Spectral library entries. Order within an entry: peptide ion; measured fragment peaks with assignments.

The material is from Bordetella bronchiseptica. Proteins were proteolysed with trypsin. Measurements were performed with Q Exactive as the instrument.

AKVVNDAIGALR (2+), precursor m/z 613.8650
101.072 (I=0.05)  104.515 (I=0.04)  110.072 (I=0.17)  112.087 (I=0.03)(imm(R-NH3))
120.081 (I=0.10)  127.087 (I=0.05)  129.067 (I=0.04)  129.103 (I=1.00)
130.086 (I=0.04)  136.076 (I=0.14)  141.103 (I=0.04)  143.118 (I=0.12)
147.113 (I=0.09)  155.082 (I=0.05)  155.118 (I=0.03)  157.133 (I=0.04)
158.093 (I=0.05)(y1-NH3)  169.098 (I=0.03)  171.113 (I=0.11)  171.149 (I=0.05)
173.130 (I=0.03)  175.119 (I=0.29)(y1)  183.113 (I=0.04)(b2-NH3)  183.149 (I=0.06)
185.164 (I=0.12)  197.128 (I=0.03)  200.140 (I=0.34)(b2)  201.124 (I=0.04)
203.103 (I=0.03)  209.141 (I=0.03)  210.161 (I=0.03)  213.159 (I=0.04)
227.175 (I=0.04)  240.134 (I=0.03)  244.092 (I=0.03)  256.167 (I=0.11)
271.176 (I=0.04)(y2-NH3)  274.188 (I=0.13)  281.198 (I=0.12)(b3-H2O)  282.180 (I=0.03)(b3-NH3)
283.140 (I=0.03)  299.208 (I=0.15)(b3)  301.114 (I=0.04)(internal NDA)  303.177 (I=0.05)
309.120 (I=0.03)  327.240 (I=0.04)(internal KVV)  344.143 (I=0.03)  355.235 (I=0.05)(internal IGAL)
416.261 (I=0.08)(y4)  418.063 (I=0.04)  529.344 (I=0.04)(y5)  600.382 (I=0.17)(y6)
616.306 (I=0.06)  620.300 (I=0.03)  715.414 (I=0.09)(y7)  716.402 (I=0.03)
762.363 (I=0.03)  795.437 (I=0.03)  819.383 (I=0.06)  829.448 (I=0.23)(y8)
890.421 (I=0.04)  928.524 (I=0.32)(y9)  943.448 (I=0.04)  1027.591 (I=0.24)(y10)
Assignment confidence: confident

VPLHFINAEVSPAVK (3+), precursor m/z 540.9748
102.056 (I=0.43)(imm(E))  104.390 (I=0.12)  110.072 (I=1.00)(imm(H))  120.081 (I=0.78)(imm(F))
129.103 (I=0.31)(y1-H2O)  130.086 (I=0.20)(y1-NH3)  136.076 (I=0.10)  138.066 (I=0.09)
141.102 (I=0.18)(internal PA-CO)  143.118 (I=0.08)  147.113 (I=0.34)(y1)  157.134 (I=0.08)
158.093 (I=0.10)(internal NA-CO)  159.113 (I=0.08)(y3++)  169.097 (I=0.49)(internal PA)  169.133 (I=0.08)(a2)
173.092 (I=0.13)(internal AE-CO)  175.119 (I=0.09)  183.112 (I=0.09)  183.150 (I=0.07)
185.092 (I=0.16)(internal SP)  186.089 (I=0.08)(internal NA)  187.108 (I=0.11)(internal VS)  187.144 (I=0.07)
197.128 (I=0.11)(b2)  201.087 (I=0.11)(internal AE)  201.123 (I=0.08)  215.140 (I=0.07)
228.171 (I=0.09)(y2-H2O)  233.166 (I=0.12)  240.170 (I=0.08)  246.181 (I=0.41)(y2)
251.151 (I=0.18)(y5++)  256.129 (I=0.36)(internal SPA)  257.138 (I=0.15)(internal HF-CO)  268.165 (I=0.25)(internal PAV)
279.145 (I=0.07)  285.134 (I=0.16)(internal HF)  317.218 (I=0.11)(y3)  327.203 (I=0.15)
348.203 (I=0.33)(internal PLH)  355.197 (I=0.20)(internal VSPA)  414.272 (I=0.97)(y4)  426.215 (I=0.17)
447.273 (I=0.18)(b4)  467.278 (I=0.10)  483.292 (I=0.07)(y5-H2O)  495.273 (I=0.29)(internal PLHF)
501.304 (I=0.57)(y5)  512.263 (I=0.07)(internal HFIN)  566.344 (I=0.07)(a5)  594.339 (I=0.16)(b5)
600.373 (I=0.43)(y6)  608.356 (I=0.15)(internal PLHFI)  722.398 (I=0.16)(internal PLHFIN)  723.391 (I=0.07)
729.413 (I=0.18)(y7)  793.437 (I=0.11)  800.453 (I=0.11)(y8)  821.464 (I=0.10)(b7)
892.500 (I=0.12)(b8)  914.487 (I=0.11)(y9)  1021.548 (I=0.07)(b9)  1174.639 (I=0.09)(y11)
Assignment confidence: confident

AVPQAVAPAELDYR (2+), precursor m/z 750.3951
101.071 (I=0.10)(imm(Q))  110.072 (I=0.33)  112.087 (I=0.03)(imm(R-NH3))  115.087 (I=0.35)
116.071 (I=0.03)  120.081 (I=0.12)  129.066 (I=0.04)  129.102 (I=0.10)
136.076 (I=0.26)(imm(Y))  141.102 (I=0.06)(internal AP-CO)  143.118 (I=0.18)(a2)  147.113 (I=0.07)
155.081 (I=0.04)  158.092 (I=0.05)(y1-NH3)  159.077 (I=0.04)  159.092 (I=0.03)
169.097 (I=0.08)(internal AP)  171.113 (I=0.11)(b2)  173.128 (I=0.06)  175.119 (I=0.23)(y1)
187.144 (I=0.03)  198.124 (I=0.25)(internal PQ-CO)  200.102 (I=0.06)(internal QA)  201.124 (I=0.06)
215.138 (I=0.03)  226.118 (I=1.00)(internal PQ)  279.146 (I=0.03)  280.129 (I=0.05)
282.145 (I=0.04)  297.156 (I=0.96)(internal PQA)  299.171 (I=0.05)(internal QAV)  318.147 (I=0.05)
338.182 (I=0.78)(y2)  351.201 (I=0.04)  368.191 (I=0.12)  368.229 (I=0.17)(a4)
379.198 (I=0.04)(b4-NH3)  396.224 (I=0.28)(b4)  422.238 (I=0.04)  439.269 (I=0.10)(a5)
450.236 (I=0.06)(b5-NH3)  453.207 (I=0.04)(y3)  467.261 (I=0.20)(b5)  526.251 (I=0.07)(internal PAELD)
566.295 (I=0.06)(y4)  656.825 (I=0.03)(y12-NH3++)  665.343 (I=0.05)(y12++)  671.381 (I=0.05)
731.365 (I=0.03)  766.377 (I=0.04)(y6)  855.433 (I=0.05)  863.425 (I=0.88)(y7)
919.429 (I=0.04)  934.462 (I=0.64)(y8)  1018.488 (I=0.03)  1032.530 (I=0.04)
1033.530 (I=0.36)(y9)  1055.552 (I=0.03)  1104.567 (I=0.57)(y10)  1215.614 (I=0.07)
1216.599 (I=0.03)  1232.626 (I=0.08)(y11)  1329.698 (I=0.07)  1330.673 (I=0.04)
Assignment confidence: confident

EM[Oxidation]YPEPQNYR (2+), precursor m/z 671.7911
101.071 (I=0.15)(imm(Q))  102.056 (I=0.10)(a1)  104.541 (I=0.23)  104.548 (I=0.16)
110.072 (I=0.43)  112.087 (I=0.08)(imm(R-NH3))  115.087 (I=0.10)  116.070 (I=0.09)
120.081 (I=0.80)  127.087 (I=0.43)  129.102 (I=1.00)  130.086 (I=0.13)
136.076 (I=0.78)(imm(Y))  146.943 (I=0.08)  147.113 (I=0.16)  155.082 (I=0.08)
157.133 (I=0.09)  158.093 (I=0.15)(y1-NH3)  167.082 (I=0.26)  169.134 (I=0.10)
171.076 (I=0.08)  173.129 (I=0.19)  175.119 (I=0.60)(y1)  185.092 (I=0.13)
186.123 (I=0.09)  195.077 (I=0.24)  196.061 (I=0.38)  197.128 (I=0.22)
199.107 (I=0.21)  201.123 (I=0.09)  213.087 (I=0.17)(b2-CH4SO)  215.139 (I=0.08)
226.120 (I=0.09)  227.102 (I=0.30)  228.135 (I=0.10)  244.162 (I=0.09)
246.089 (I=0.17)  259.075 (I=0.53)(b2-H2O)  277.086 (I=0.47)(b2)  303.109 (I=0.08)
304.166 (I=0.09)  330.168 (I=0.14)  339.171 (I=0.10)(y5++)  340.160 (I=0.09)(internal PQN)
376.149 (I=0.08)(b3-CH4SO)  402.244 (I=0.08)  418.192 (I=0.09)  422.137 (I=0.16)(b3-H2O)
452.225 (I=0.09)(y3)  452.720 (I=0.09)  574.299 (I=0.11)  663.839 (I=0.09)
675.339 (I=0.22)  677.337 (I=0.84)(y5)  715.405 (I=0.11)  746.383 (I=0.17)
803.345 (I=0.14)  806.378 (I=0.09)(y6)  903.434 (I=0.98)(y7)  904.422 (I=0.35)
972.503 (I=0.14)  1066.495 (I=0.16)(y8)  1141.645 (I=0.09)  1329.196 (I=0.09)
Assignment confidence: confident